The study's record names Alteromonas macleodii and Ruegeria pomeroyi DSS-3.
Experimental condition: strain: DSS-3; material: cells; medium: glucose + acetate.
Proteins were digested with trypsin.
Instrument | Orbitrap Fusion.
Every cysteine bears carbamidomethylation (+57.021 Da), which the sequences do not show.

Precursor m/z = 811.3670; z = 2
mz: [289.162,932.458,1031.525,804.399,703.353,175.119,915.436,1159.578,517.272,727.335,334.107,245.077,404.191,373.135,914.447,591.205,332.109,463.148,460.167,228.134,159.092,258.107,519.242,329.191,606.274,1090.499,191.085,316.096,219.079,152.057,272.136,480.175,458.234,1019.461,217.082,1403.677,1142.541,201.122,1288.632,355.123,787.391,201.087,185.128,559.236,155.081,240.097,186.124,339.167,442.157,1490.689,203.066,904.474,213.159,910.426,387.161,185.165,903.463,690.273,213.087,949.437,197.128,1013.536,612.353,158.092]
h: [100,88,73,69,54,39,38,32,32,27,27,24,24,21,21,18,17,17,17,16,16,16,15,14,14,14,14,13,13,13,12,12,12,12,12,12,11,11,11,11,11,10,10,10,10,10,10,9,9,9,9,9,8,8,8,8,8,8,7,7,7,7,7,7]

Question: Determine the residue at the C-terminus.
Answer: R = arginine.

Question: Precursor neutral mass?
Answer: Subtract 1.00728 from the m/z and multiply the result by 2: 1620.719 Da.

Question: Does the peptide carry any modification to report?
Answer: No.

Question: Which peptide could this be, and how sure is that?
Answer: MSDEQVQTWLDNR [very high, 99%]

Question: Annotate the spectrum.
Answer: y1-NH3 at 158.092, immonium W at 159.092, y1 at 175.119, a2 at 191.085, internal SD at 203.066, internal DE-CO at 217.082, b2 at 219.079, internal QV at 228.134, internal EQ-H2O at 240.097, internal DE at 245.077, internal EQ at 258.107, y2-NH3 at 272.136, y2 at 289.162, b3-H2O at 316.096, internal SDE at 332.109, b3 at 334.107, internal DEQ-H2O at 355.123, internal DEQ at 373.135, y3-NH3 at 387.161, y3 at 404.191, internal SDEQ at 460.167, b4 at 463.148, y4 at 517.272, b5 at 591.205, b6 at 690.273, y5 at 703.353, y6 at 804.399, y7-H2O at 914.447, y7-NH3 at 915.436, y7 at 932.458, y8 at 1031.525, y9 at 1159.578, y10 at 1288.632, y12 at 1490.689

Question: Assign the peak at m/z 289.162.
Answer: m/z 289.162 is due to y2, that is, the last 2 residues (NR), charge 1+.